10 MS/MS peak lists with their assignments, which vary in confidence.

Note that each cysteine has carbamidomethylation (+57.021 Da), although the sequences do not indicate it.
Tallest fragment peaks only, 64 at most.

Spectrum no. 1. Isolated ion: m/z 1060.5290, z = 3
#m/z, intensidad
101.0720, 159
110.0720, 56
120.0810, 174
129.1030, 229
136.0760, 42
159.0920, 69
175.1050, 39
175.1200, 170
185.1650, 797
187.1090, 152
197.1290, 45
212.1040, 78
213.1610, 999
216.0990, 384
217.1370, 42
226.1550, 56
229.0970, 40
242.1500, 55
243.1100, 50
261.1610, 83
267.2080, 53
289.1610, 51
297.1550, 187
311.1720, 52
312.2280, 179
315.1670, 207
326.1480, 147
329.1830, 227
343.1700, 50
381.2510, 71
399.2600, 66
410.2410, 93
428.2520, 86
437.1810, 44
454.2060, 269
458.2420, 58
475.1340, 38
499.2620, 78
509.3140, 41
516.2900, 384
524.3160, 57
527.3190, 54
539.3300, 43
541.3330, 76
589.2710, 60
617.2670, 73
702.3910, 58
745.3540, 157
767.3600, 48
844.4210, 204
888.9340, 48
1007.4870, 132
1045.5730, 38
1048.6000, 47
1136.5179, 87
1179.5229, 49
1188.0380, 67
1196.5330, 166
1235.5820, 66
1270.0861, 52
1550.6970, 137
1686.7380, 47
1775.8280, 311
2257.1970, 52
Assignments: y1 +R 175.1200 | y2 +N 289.1610 | y4 +NL 516.2900 | y6 +ND 745.3540 | y7 +V 844.4210 | y8 +Y 1007.4870 | y9 +E 1136.5179 | y10 +V 1235.5820 | y13 +GEE 1550.6970 | y15 +PK 1775.8280 | y21++ 1270.0861 | b2 +VL 213.1610 | b3 +V 312.2280 | b4 +S 399.2600 | b5 +Q 527.3190 | y4-NH3 499.2620 | y20-NH3++ 1188.0380 | b4-H2O 381.2510 | b5-H2O 509.3140 | a2 185.1650 | int. VS 187.1090 | int. PN 212.1040 | int. SQ 216.0990 | int. PK 226.1550 | int. QL 242.1500 | int. NQ 243.1100 | int. LF 261.1610 | int. VSQ-H2O 297.1550 | int. SQL-H2O 311.1720 | int. VSQ 315.1670 | int. SQL 329.1830 | int. LVSQ 428.2520 | int. PNNQ 454.2060 | int. PNNQY 617.2670 | imm Q 101.0720 | imm F 120.0810 | imm Y 136.0760
Assignment: VLVSQLFPNNQYPKGEEVEYVNDNLNR with an M+1 precursor, strong

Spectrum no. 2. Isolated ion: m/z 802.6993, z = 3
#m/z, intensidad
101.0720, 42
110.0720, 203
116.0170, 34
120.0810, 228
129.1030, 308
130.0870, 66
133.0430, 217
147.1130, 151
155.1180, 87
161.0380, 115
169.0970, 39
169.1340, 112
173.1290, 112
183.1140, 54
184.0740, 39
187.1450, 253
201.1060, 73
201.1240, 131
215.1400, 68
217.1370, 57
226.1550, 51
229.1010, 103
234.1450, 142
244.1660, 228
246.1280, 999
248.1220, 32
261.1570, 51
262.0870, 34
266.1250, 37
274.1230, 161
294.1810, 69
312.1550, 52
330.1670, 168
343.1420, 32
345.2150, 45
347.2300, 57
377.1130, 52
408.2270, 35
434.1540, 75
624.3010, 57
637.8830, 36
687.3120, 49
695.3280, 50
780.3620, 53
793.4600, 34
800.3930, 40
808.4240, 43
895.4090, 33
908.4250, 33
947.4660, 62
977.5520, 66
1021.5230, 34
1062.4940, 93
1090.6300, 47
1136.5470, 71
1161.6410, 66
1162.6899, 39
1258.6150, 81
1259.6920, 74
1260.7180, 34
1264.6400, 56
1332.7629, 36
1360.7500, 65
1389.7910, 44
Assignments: y1 +K 147.1130 | y2 +S 234.1450 | y3 +L 347.2300 | y8 1021.5230 | y9 +D 1136.5470 | y10 +K 1264.6400 | b2 +CI 274.1230 | b3 +C 434.1540 | y1-H2O 129.1030 | y1-NH3 130.0870 | a1 133.0430 | a2 246.1280 | int. CTD 377.1130 | imm Q 101.0720 | imm F 120.0810
Assignment: CICTDETFIKDIQCCLLSK with an M+2 precursor, very strong

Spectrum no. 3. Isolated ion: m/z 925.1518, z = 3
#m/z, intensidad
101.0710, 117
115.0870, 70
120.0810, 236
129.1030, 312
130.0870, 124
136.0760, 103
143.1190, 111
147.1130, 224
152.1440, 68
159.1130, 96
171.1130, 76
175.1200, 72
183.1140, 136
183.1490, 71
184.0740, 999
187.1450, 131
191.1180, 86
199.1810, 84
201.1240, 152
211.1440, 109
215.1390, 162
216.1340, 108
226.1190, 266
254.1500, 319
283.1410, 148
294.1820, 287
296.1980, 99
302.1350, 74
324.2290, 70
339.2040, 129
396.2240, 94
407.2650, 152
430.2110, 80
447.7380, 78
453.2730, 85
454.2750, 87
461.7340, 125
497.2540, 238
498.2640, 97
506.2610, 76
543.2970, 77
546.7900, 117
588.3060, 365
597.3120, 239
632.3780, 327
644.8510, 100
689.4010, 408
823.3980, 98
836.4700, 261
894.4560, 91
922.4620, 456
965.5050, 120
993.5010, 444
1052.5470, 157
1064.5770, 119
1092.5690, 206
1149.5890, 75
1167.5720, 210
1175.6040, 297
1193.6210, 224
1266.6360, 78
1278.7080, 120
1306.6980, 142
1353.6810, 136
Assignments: y1 +K 147.1130 | y2 +F 294.1820 | y3 +L 407.2650 | y5 +PQ 632.3780 | y6 +G 689.4010 | y7 +F 836.4700 | y8 +E 965.5050 | y9 +S 1052.5470 | y10 +D 1167.5720 | y11 +V 1266.6360 | y12 +S 1353.6810 | b4 506.2610 | b7 +PYG 823.3980 | b8 +V 922.4620 | b8++ 461.7340 | b9 +A 993.5010 | b9++ 497.2540 | b10 +V 1092.5690 | b10++ 546.7900 | b11 +T 1193.6210 | b11++ 597.3120 | b12 +L 1306.6980 | y1-H2O 129.1030 | y1-NH3 130.0870 | b11-H2O 1175.6040 | b11-H2O++ 588.3060 | b12-H2O++ 644.8510 | a2 191.1180 | a10 1064.5770 | a12 1278.7080 | int. VA-CO 143.1190 | int. VA 171.1130 | int. VT-H2O 183.1140 | int. TL-CO 187.1450 | int. VT 201.1240 | int. TL 215.1390 | int. PQ 226.1190 | int. GPQ 283.1410 | int. SVD 302.1350 | int. PQL 339.2040 | int. GPQL 396.2240 | int. FGPQ 430.2110 | imm Q 101.0710 | imm F 120.0810 | imm Y 136.0760
Assignment: AFMRPYGVAVTLISVDSEFGPQLFK with an M+1 precursor, very strong

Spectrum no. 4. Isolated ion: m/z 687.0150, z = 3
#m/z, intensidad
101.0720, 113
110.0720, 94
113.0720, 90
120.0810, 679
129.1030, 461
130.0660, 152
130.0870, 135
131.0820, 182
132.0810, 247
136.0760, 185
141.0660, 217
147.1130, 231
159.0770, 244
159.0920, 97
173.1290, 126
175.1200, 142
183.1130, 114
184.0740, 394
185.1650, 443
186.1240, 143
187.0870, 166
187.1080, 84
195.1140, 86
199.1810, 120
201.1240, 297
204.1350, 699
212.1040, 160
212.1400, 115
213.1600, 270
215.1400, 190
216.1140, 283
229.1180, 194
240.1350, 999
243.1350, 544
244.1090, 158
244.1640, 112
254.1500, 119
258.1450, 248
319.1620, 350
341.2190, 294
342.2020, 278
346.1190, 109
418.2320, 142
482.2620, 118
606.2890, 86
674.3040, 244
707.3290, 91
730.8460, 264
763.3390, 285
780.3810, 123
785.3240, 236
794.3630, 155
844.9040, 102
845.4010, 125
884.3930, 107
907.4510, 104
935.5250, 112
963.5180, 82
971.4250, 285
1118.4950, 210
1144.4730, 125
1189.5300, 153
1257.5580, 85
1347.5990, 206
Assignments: none
Assignment: none found

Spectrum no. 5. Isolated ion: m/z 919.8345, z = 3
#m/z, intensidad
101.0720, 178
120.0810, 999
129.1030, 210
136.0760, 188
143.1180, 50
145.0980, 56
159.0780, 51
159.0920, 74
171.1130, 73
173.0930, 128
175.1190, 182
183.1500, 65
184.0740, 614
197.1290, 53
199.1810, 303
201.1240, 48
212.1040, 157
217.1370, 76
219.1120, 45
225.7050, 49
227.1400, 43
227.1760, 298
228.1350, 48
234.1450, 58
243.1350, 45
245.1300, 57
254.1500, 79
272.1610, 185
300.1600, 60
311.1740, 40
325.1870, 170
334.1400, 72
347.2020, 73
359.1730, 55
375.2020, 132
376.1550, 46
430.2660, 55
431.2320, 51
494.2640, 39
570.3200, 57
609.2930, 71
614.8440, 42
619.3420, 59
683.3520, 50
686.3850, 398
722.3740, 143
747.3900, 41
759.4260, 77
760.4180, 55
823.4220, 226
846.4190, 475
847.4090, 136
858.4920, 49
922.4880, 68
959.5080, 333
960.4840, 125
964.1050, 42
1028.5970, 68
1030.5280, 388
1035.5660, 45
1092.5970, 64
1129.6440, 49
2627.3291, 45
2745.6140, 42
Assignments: y2 +SK 234.1450 | y4 +M(+15.99)L 494.2640 | y5 +D 609.2930 | y6 +L 722.3740 | y7 +T 823.4220 | y8 +V 922.4880 | y9 +L 1035.5660 | y10 +G 1092.5970 | b2 +IL 227.1760 | y1-H2O 129.1030 | y4-CH4SO 430.2660 | y7-CH4SO 759.4260 | y8-CH4SO 858.4920 | y10-CH4SO 1028.5970 | y11-CH4SO 1129.6440 | a2 199.1810 | int. GLT-H2O 254.1500 | int. GLT 272.1610 | int. PNL 325.1870 | int. FPN 359.1730 | int. NLF 375.2020 | int. LDM(+15.99) 376.1550 | imm Q 101.0720 | imm F 120.0810
Assignment: ILFPNLFQTTAFGLTGLVTLDM(+15.99)LSK with an M+1 precursor, weak; alternatively ILFPNLFQ(+0.98)TTAFGLTGLVTLDM(+15.99)LSK, very weak; alternatively ILFPN(+0.98)LFQTTAFGLTGLVTLDM(+15.99)LSK, very weak
Deamidation and a 13C precursor both add about 1 Da.

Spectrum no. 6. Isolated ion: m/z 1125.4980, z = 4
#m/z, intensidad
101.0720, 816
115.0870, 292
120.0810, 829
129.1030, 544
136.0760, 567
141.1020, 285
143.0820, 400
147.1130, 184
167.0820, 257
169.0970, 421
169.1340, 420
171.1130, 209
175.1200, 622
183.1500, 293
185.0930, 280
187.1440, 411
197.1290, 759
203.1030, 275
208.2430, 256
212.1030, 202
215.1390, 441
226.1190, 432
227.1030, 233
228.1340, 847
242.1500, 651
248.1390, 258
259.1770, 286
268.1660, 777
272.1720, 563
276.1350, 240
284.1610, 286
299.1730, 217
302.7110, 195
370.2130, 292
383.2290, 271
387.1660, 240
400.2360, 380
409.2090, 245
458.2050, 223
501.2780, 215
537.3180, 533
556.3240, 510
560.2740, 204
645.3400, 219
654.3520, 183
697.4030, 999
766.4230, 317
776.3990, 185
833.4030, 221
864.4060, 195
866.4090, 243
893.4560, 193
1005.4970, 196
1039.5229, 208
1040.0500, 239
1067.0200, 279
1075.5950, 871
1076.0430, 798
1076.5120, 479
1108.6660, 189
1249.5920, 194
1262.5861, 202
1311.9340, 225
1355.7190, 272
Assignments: y1 +R 175.1200 | y2 +P 272.1720 | y3 +Q 400.2360 | y4 +T 501.2780 | y6 +PV 697.4030 | y7 +S(+79.97) 864.4060 | y17++ 1005.4970 | b2 +AA 143.0820 | b3 +V 242.1500 | b4 +Q 370.2130 | b7 +FGA 645.3400 | y7-H3PO4 766.4230 | y14-NH3++ 833.4030 | y22-H3PO4++ 1249.5920 | a2 115.0870 | int. FGA 276.1350 | int. AVQ 299.1730 | int. GDRE 458.2050 | imm Q 101.0720 | imm F 120.0810
Assignment: AAVQFGAFS(+79.97)LNEEDDIDGDREEPETRPQPPQDS(+79.97)PVTQPR with an M+1 precursor, strong

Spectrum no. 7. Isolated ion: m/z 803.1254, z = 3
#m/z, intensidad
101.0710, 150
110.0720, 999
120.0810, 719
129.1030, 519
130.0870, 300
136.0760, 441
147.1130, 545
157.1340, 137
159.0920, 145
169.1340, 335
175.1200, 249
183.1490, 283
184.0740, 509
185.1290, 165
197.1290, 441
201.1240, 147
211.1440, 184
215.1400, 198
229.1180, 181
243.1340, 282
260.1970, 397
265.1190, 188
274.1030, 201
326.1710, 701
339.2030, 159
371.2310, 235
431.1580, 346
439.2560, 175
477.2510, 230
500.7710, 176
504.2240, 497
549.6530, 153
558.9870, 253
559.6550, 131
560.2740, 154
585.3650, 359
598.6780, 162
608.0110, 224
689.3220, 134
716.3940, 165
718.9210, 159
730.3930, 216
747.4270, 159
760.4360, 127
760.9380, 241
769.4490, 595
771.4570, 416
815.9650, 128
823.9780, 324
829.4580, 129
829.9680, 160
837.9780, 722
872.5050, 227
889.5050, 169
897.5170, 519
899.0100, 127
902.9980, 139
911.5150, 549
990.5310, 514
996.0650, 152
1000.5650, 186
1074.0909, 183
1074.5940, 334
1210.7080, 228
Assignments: y1 +K 147.1130 | y2 +I 260.1970 | y5 +PVE 585.3650 | b4 504.2240 | b6 +II 730.3930 | b8++ +NR 500.7710 | b12++ 718.9210 | b13++ +T 769.4490 | b14++ +H 837.9780 | b15++ +F 911.5150 | b18++ +PVE 1074.0909 | y1-H2O 129.1030 | y1-NH3 130.0870 | y3-H2O 371.2310 | b13-H2O++ 760.4360 | b13-NH3++ 760.9380 | b14-NH3++ 829.4580 | b15-NH3++ 902.9980 | b17-H2O++ 1000.5650 | int. PV-CO 169.1340 | int. PI-CO 183.1490 | int. PV 197.1290 | int. DI-CO 201.1240 | int. PI 211.1440 | int. LT 215.1400 | int. DI 229.1180 | int. EI 243.1340 | int. PVE 326.1710 | int. PVEI 439.2560 | imm H 110.0720 | imm F 120.0810 | b18++ isotope 1074.5940
Assignment: RMTDIINRPILLTHFPVEIK with an M+1 precursor, strong

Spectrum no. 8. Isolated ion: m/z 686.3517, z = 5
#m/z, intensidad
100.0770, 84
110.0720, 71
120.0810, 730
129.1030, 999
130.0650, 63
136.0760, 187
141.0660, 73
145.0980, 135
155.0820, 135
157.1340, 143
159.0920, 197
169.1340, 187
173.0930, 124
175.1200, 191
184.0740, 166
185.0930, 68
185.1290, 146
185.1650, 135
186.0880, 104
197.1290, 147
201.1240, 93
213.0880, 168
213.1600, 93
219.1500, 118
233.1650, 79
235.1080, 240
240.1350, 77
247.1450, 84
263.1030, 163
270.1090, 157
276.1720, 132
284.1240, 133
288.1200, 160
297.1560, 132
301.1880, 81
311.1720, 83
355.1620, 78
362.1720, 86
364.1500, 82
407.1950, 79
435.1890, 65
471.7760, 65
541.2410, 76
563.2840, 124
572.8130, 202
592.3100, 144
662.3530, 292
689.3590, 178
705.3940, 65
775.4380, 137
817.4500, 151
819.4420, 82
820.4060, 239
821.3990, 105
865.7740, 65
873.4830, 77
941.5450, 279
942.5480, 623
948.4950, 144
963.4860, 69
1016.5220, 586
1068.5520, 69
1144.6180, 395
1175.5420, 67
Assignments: y1 +R 175.1200 | y6 689.3590 | y7 +M 820.4060 | y9 +PV 1016.5220 | y10 +K 1144.6180 | y10++ 572.8130 | b3 +KAT 301.1880 | b5 +DF 563.2840 | b6 +V 662.3530 | b7 +L 775.4380 | int. ATD-H2O 270.1090 | int. PDA 284.1240 | int. ATD 288.1200 | int. PDAA 355.1620 | int. DFV 362.1720 | int. TDF 364.1500 | int. ATDF 435.1890 | int. PDAAW 541.2410 | imm F 120.0810 | imm Y 136.0760 | imm W 159.0920
Assignment: KATDFVLANPDAAWKEYVDFKPVMGTELNR with an M+2 precursor, moderate; alternatively ATDFVLANPDAAWKEYVDFKPVMGTELNRK with an M+2 precursor, very weak; alternatively KATDFVLAN(+0.98)PDAAWKEYVDFKPVMGTELNR with an M+1 precursor, very weak

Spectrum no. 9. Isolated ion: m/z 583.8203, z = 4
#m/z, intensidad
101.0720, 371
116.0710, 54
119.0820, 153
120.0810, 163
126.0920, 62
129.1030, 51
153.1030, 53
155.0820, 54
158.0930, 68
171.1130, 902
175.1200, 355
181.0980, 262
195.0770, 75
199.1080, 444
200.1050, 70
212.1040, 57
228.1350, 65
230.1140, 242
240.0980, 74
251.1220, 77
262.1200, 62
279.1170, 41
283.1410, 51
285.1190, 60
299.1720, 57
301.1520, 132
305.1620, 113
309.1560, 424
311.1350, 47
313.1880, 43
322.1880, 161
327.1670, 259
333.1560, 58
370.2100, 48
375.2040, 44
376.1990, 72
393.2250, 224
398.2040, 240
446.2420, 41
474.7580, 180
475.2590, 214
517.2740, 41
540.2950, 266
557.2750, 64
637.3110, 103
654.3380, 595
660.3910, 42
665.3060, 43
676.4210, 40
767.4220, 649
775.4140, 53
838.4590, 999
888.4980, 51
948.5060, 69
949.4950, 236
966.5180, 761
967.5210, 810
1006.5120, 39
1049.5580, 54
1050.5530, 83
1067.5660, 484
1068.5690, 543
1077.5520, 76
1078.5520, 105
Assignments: none
Assignment: no peptide assigned

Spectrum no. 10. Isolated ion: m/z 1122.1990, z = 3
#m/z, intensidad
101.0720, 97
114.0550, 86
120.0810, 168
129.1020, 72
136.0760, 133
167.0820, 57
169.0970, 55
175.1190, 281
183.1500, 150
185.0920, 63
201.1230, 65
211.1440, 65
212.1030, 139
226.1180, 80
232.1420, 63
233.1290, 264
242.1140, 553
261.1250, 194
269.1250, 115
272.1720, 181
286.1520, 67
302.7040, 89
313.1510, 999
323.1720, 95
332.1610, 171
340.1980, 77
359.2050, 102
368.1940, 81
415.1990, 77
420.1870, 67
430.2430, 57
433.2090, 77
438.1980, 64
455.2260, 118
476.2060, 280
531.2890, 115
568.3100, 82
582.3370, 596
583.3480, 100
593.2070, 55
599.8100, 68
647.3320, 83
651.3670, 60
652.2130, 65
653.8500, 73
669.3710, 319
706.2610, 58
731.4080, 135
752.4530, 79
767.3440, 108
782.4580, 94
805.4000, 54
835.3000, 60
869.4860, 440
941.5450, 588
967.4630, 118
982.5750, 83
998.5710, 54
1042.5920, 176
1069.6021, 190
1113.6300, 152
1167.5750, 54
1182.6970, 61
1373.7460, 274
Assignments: y1 +R 175.1190 | y2 +P 272.1720 | y3 +S 359.2050 | y4 +A 430.2430 | y5 +T 531.2890 | y7 +SL 731.4080 | y9 +PI 941.5450 | y10 +T 1042.5920 | y11 +A 1113.6300 | y13 +PY 1373.7460 | b2 +LS 201.1230 | b6 568.3100 | int. PGG 212.1030 | int. SPG 242.1140 | int. PNG 269.1250 | int. PYA 332.1610 | int. PNGV 368.1940 | int. PYAT 433.2090 | int. PNGVS 455.2260 | int. PISLTA 583.3480 | imm Y 136.0760
Assignment: LSPNGVSPGGVSPTDVMGN(+0.98)GS(+79.97)PYATPISLTASPR, weak; alternatively LSPNGVS(+79.97)PGGVSPTDVMGNGSPYATPISLTASPR with an M+1 precursor, very weak; alternatively LSPNGVSPGGVS(+79.97)PTDVMGNGSPYATPISLTASPR with an M+1 precursor, very weak; alternatively LSPNGVSPGGVSPTDVMGNGS(+79.97)PYATPISLTASPR with an M+1 precursor, very weak

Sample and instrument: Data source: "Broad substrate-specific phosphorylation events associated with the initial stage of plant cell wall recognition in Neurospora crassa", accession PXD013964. Taxon: Neurospora crassa. Enzymatic digestion was performed using trypsin. Analysis was carried out on Q Exactive.